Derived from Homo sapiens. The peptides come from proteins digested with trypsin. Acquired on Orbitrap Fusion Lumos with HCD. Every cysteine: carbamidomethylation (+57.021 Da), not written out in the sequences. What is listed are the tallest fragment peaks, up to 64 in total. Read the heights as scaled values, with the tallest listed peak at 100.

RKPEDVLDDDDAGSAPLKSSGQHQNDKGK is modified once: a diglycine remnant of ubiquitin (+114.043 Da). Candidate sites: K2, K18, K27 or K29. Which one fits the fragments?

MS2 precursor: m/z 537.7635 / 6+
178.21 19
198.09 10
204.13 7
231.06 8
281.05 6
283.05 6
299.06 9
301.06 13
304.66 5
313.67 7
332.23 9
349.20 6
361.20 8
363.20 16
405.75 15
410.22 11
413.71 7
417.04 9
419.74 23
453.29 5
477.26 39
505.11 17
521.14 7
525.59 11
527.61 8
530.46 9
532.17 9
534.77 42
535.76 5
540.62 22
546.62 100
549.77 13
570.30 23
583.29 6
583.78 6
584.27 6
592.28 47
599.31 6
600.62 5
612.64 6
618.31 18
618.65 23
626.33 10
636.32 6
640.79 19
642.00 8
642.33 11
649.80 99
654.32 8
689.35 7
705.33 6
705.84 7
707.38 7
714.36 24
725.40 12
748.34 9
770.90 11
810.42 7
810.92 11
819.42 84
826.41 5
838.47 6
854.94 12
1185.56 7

On the basis of y3 at 332.23, y10 2+ at 549.77 and y6 at 689.35, the site that fits is K18, not K27. K18 fits y2 at 204.13, y3 at 332.23 and y10 2+ at 549.77; the alternative, K29, fails to. Take y14 3+ at 546.62, b11 2+ at 649.80 and y14 2+ at 819.42: this evidence fits K18 and not K2. The modification is assigned to K18: RKPEDVLDDDDAGSAPLK(gg)SSGQHQNDKGK.

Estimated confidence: very high, 99%
Peak labels:
204.13 → y2
332.23 → y3
689.35 → y6
826.41 → y7
413.71 → y7 2+
549.77 → y10 2+
1185.56 → y11
714.36 → y12 2+
770.90 → y13 2+
819.42 → y14 2+
546.62 → y14 3+
854.94 → y15 2+
570.30 → y15 3+
599.31 → y16 3+
618.31 → y17 3+
642.00 → y18 3+
626.33 → b5
313.67 → b5 2+
725.40 → b6
363.20 → b6 2+
838.47 → b7
419.74 → b7 2+
477.26 → b8 2+
534.77 → b9 2+
592.28 → b10 2+
649.80 → b11 2+
705.84 → y12-NH3 2+
810.42 → y14-H2O 2+
304.66 → b5-H2O 2+
583.29 → b10-H2O 2+
583.78 → b10-NH3 2+
640.79 → b11-H2O 2+
748.34 → b14-H2O 2+
231.06 → internal DD
618.65 → y17 3+ 13C
642.33 → y18 3+ 13C
810.92 → y14-H2O 2+ 13C